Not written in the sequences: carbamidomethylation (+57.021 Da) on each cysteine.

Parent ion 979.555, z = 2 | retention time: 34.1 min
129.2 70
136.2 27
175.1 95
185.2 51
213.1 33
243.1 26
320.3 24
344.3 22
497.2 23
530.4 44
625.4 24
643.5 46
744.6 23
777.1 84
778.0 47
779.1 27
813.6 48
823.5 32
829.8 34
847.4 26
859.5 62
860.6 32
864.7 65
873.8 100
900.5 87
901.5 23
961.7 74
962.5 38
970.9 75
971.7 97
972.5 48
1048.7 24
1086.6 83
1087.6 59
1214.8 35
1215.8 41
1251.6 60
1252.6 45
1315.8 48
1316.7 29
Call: LVSTNQTKDASGIINIKR
Confidence: 99%
Modifications: none
Chemical formula: C83H148N26O28
Calculated monoisotopic mass: 1957.0956 Da
Bonds covered: 9 of 17
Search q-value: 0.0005
Residues the ladder does not order: L1-V2, S3-Q6, G12-I14, N15-K17
What each peak is: 175.1 = y1, 530.4 = y4, 813.6 = y7, 900.5 = y8, 971.7 = y9, 1086.6 = y10, 1214.8 = y11, 1315.8 = y12, 873.8 = y16^2, 744.6 = b7, 497.2 = b5-H2O, 625.4 = b6-H2O, 185.2 = a2, 643.5 = y5 or b6, 970.9 = parent-H2O^2, 901.5 = y8 iso1, 972.5 = y9 iso1, 1087.6 = y10 iso1, 1316.7 = y12 iso1

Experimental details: Organism: Flavobacterium sp. 316. Sample conditions: strain: DSM2064 (UW101); treatment: phosphate replete; dose: 1.4 mM KH2PO4; medium: Minimal A medium with glucose. Peptides were generated by digestion with trypsin. Note that the instrument was Orbitrap Fusion ETD. Fragment m/z values are accurate only to about 0.5.